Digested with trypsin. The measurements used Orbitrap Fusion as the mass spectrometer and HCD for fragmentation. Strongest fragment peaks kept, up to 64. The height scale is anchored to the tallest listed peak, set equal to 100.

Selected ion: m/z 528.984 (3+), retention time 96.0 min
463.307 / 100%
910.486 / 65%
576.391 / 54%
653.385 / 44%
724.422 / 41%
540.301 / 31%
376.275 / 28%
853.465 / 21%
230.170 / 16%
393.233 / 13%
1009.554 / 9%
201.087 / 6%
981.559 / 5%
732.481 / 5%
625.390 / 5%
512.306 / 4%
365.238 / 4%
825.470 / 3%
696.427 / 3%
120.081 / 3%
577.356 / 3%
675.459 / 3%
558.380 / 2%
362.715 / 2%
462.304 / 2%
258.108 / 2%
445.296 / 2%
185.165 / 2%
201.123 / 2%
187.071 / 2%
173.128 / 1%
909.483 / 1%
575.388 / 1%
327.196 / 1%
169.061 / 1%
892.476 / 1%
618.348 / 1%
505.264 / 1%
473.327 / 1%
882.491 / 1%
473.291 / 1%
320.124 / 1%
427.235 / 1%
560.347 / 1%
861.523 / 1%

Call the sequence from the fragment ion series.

With m/z 528.984 and charge 3+, the precursor has a neutral mass of 1583.930 Da.

y series, reading in from the C-terminus, initial value water plus a proton (19.018):
y1 376.275: +357.257 = K(+229.16)
y2 463.307: +87.032 = S
y3 576.391: +113.084 = L/I
y4 675.459: +99.068 = V
y5 732.481: +57.022 = G
y6 861.523: +129.042 = E
Whole peptide (MH+) minus the last y ion: 723.41 = an unresolved gap

Here is the b series, read from the N-terminus and starting from a proton (1.007):
b1 393.233: +392.226 = Y with the terminal +229.16
b2 540.301: +147.068 = F
b3 653.385: +113.084 = L/I
b4 724.422: +71.037 = A
b5 853.465: +129.043 = E
b6 910.486: +57.021 = G
b7 1009.554: +99.068 = V
Last b ion to whole peptide (MH+, less water): 557.37 = an unresolved gap

The peptide comes out as (tmt)-YFLAEGVISK(tmt), calculated mass 1583.933 Da. These steps cannot tell L from I.

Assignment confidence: 99%
Peak assignments: 376.275 y1; 463.307 y2; 576.391 y3; 675.459 y4; 732.481 y5; 861.523 y6; 393.233 b1; 540.301 b2; 653.385 b3; 724.422 b4; 853.465 b5; 910.486 b6; 1009.554 b7; 445.296 y2-H2O; 558.380 y3-H2O; 892.476 b6-H2O; 365.238 a1; 512.306 a2; 625.390 a3; 696.427 a4; 825.470 a5; 882.491 a6; 981.559 a7; 169.061 int. EG-H2O; 173.128 int. IS-CO; 187.071 int. EG; 201.087 int. AE; 201.123 int. IS; 258.108 int. AEG; 120.081 Imm-F; 230.170 tag ion